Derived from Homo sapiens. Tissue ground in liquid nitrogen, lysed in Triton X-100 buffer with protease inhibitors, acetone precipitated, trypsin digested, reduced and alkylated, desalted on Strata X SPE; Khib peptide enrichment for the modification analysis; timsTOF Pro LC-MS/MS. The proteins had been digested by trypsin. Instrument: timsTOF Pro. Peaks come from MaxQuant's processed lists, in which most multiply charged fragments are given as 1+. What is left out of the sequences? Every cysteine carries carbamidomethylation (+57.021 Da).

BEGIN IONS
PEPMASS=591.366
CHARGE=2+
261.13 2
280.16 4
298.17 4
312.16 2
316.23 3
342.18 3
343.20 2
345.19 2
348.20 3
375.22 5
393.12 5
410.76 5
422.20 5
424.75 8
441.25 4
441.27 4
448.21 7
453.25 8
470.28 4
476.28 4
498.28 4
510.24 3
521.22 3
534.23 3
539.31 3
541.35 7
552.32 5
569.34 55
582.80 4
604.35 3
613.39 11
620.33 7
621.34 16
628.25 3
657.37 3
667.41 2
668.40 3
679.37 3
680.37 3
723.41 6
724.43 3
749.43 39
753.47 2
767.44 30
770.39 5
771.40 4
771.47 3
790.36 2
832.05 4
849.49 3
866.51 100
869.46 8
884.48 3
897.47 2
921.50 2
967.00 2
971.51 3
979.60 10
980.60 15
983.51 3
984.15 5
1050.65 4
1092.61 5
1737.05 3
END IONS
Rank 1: KQNVVPTVLAL (99%)
Modified residues: none | Monoisotopic mass: 1180.7180 Da | Share of listed intensity explained: 60% | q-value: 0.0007 | From protein: Collagen alpha-2(VI) chain (COL6A2, P12110) | Location: 966-976 | Organism: Homo sapiens | Neutral mass: 1180.717 Da
Fragment matches:
m/z 613.39: y6
m/z 470.28: b4
m/z 569.34: b5
m/z 767.44: b7
m/z 866.51: b8
m/z 979.60: b9
m/z 1050.65: b10
m/z 453.25: b4-17
m/z 552.32: b5-17
m/z 749.43: b7-18
m/z 375.22: b7-18^2+
m/z 849.49: b8-17
m/z 424.75: b8-18^2+
m/z 541.35: a5
m/z 342.18: internal-QNV
m/z 441.25: internal-QNVV